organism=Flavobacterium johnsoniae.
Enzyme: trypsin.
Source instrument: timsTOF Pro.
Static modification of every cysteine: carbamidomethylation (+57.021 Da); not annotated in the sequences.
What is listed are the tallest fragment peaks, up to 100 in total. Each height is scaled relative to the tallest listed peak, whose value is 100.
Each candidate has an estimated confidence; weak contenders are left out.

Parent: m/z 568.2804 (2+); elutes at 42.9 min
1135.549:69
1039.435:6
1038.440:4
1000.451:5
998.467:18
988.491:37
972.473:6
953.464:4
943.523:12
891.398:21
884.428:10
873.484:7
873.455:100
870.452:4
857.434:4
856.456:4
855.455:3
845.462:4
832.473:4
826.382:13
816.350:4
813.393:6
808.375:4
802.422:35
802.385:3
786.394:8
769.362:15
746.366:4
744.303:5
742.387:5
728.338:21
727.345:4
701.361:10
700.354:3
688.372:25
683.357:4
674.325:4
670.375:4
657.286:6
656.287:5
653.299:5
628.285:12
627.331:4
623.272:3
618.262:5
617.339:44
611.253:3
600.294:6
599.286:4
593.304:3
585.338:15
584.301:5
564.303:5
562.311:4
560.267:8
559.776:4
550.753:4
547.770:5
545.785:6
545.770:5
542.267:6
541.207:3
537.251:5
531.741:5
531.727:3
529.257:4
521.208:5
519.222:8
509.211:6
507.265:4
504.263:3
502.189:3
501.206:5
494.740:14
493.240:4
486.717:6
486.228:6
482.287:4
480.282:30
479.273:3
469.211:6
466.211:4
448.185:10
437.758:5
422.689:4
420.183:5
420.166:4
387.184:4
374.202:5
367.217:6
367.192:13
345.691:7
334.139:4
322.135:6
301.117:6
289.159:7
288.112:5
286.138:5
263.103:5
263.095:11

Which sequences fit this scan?
  FDANAHLGYK | firm

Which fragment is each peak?
367.192 y3, 480.282 y4, 617.339 y5, 688.372 y6, 802.422 y7, 873.455 y8, 988.491 y9, 494.740 y9^2, 263.103 b2, 334.139 b3, 448.185 b4, 519.222 b5, 656.287 b6, 769.362 b7, 826.382 b8, 501.206 b5-H2O, 502.189 b5-NH3, 808.375 b8-H2O, 486.228 b9-H2O^2, 486.717 b9-NH3^2, 628.285 a6, 559.776 p-NH3^2, 1135.549 p